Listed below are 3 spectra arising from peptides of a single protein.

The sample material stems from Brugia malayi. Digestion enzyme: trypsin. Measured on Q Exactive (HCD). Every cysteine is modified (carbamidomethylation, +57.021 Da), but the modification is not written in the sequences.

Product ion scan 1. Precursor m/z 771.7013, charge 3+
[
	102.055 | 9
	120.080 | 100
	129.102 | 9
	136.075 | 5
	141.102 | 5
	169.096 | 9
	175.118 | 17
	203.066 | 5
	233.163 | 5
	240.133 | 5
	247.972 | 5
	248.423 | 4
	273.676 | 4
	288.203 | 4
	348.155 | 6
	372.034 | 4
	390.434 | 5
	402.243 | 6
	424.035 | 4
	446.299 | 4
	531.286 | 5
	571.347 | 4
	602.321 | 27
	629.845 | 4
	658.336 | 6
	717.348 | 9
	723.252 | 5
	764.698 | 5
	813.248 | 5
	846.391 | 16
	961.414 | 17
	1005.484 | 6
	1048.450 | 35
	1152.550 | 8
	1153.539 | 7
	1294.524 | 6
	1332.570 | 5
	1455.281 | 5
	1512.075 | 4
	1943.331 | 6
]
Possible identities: {"DKLSDVFAEFISDEDAENLR": "99%"}
Peak annotations: {"175.12": "y1+", "288.20": "y2+", "402.24": "y3+", "531.29": "y4+", "602.32": "y5+", "717.35": "y6+", "846.39": "y7+", "961.41": "y8+", "1048.45": "y9+", "658.34": "b6+", "1005.48": "b9+", "1152.55": "b10+", "203.07": "internal SD", "348.16": "internal FAE", "102.06": "immonium E", "120.08": "immonium F"}

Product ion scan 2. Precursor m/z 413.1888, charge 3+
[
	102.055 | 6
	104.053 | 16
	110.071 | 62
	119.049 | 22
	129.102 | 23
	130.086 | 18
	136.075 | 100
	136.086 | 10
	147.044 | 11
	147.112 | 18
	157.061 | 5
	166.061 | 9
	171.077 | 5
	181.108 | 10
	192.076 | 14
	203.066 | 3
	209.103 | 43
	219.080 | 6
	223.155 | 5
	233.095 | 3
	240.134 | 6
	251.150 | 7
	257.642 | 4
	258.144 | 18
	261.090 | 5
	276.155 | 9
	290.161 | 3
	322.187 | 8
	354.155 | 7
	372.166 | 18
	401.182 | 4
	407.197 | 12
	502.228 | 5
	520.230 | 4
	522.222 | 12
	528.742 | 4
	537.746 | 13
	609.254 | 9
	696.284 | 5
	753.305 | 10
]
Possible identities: {"YAHLGSSDMEK": "99%"}
Peak annotations: {"147.11": "y1+", "276.16": "y2+", "407.20": "y3+", "522.22": "y4+", "609.25": "y5+", "696.28": "y6+", "753.31": "y7+", "502.23": "y9++", "537.75": "y10++", "372.17": "b3+", "129.10": "y1-H2O+", "130.09": "y1-NH3+", "258.14": "y2-H2O+", "528.74": "y10-H2O++", "354.16": "b3-H2O+", "181.11": "internal AH-CO", "203.07": "internal SD", "209.10": "internal AH", "223.16": "internal HL-CO", "233.10": "internal ME-CO", "251.15": "internal HL", "261.09": "internal ME", "322.19": "internal AHL", "102.06": "immonium E", "104.05": "immonium M", "110.07": "immonium H", "136.08": "immonium Y"}

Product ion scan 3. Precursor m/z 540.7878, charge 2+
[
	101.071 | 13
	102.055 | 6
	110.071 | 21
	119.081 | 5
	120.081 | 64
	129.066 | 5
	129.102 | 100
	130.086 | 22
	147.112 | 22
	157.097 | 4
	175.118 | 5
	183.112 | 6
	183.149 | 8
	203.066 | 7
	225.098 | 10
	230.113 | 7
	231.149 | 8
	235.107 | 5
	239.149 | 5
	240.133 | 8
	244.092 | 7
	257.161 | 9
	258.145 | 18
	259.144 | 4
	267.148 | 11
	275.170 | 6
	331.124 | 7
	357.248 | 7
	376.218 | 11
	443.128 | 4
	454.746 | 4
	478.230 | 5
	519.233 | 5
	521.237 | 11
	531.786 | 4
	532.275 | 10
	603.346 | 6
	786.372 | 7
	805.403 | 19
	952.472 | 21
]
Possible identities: {"KFSDQVTQK": "99%"}
Peak annotations: {"147.11": "y1+", "275.17": "y2+", "376.22": "y3+", "603.35": "y5+", "805.40": "y7+", "952.47": "y8+", "478.23": "b4+", "129.10": "y1-H2O+", "130.09": "y1-NH3+", "257.16": "y2-H2O+", "258.15": "y2-NH3+", "259.14": "b2-NH3+", "531.79": "p-H2O++", "532.28": "p-NH3++", "203.07": "internal SD", "230.11": "internal TQ", "235.11": "internal FS", "244.09": "internal DQ", "331.12": "internal SDQ", "101.07": "immonium Q", "120.08": "immonium F"}

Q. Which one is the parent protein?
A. BMA-HSP-110 (bma-hsp-110, A0A0K0IYH1).

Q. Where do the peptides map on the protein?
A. KFSDQVTQK (74-82), DKLSDVFAEFISDEDAENLR (615-634), YAHLGSSDMEK (708-718).

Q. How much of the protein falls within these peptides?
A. Residues covered: 40; residues in the protein: 817; coverage: 5%.